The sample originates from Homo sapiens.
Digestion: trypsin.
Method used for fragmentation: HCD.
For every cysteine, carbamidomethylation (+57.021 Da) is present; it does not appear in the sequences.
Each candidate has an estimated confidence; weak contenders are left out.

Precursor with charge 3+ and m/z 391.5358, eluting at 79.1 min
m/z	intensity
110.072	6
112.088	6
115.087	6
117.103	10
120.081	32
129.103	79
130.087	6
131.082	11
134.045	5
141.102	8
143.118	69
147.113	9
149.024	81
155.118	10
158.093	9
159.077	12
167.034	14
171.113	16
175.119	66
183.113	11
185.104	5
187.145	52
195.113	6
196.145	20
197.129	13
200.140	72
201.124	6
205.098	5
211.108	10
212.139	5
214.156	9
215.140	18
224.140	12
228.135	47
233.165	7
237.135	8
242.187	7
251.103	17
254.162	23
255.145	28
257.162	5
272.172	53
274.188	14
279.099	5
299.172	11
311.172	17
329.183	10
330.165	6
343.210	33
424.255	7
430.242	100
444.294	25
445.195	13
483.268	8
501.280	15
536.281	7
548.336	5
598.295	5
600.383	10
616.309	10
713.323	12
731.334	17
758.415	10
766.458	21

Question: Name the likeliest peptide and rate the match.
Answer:
- NITLDDASAPR, 99%

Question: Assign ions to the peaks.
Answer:
immonium R-NH3	112.088
internal AS-CO	131.082
y1-NH3+	158.093
internal AS	159.077
y1+	175.119
internal IT-CO	187.145
internal IT-H2O	197.129
a2+	200.140
b2-NH3+	211.108
internal IT	215.140
b2+	228.135
y2-H2O+	254.162
y2-NH3+	255.145
y2+	272.172
b3-H2O+	311.172
b3+	329.183
internal TLD	330.165
y3+	343.210
b4-H2O+	424.255
y4+	430.242
internal TLDD	445.195
y5-H2O+	483.268
y5+	501.280
y6-H2O+	598.295
y6+	616.309
y7-H2O+	713.323
y7+	731.334

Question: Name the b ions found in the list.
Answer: b2 and b3.

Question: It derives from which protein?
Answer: Cold shock domain-containing protein E1 (CSDE1, O75534), residues 759 to 769.

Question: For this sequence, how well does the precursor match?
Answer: The calculated m/z is 391.5350, so the error is +1.9 ppm.